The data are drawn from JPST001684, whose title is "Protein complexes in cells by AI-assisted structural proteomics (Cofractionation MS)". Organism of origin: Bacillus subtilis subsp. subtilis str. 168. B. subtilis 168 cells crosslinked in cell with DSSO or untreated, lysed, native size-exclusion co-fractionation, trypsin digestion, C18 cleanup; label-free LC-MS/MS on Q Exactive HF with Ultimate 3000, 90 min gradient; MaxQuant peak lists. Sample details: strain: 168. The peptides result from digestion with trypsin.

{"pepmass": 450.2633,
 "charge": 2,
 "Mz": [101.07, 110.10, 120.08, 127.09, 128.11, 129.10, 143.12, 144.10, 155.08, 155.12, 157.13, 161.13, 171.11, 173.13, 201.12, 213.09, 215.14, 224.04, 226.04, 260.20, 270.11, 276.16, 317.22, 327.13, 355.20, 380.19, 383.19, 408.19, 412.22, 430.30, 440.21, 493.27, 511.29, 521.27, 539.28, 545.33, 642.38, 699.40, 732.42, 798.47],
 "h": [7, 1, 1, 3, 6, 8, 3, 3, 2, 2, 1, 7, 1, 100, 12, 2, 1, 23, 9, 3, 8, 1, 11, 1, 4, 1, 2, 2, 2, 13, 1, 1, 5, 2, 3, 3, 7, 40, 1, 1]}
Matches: no peptide assigned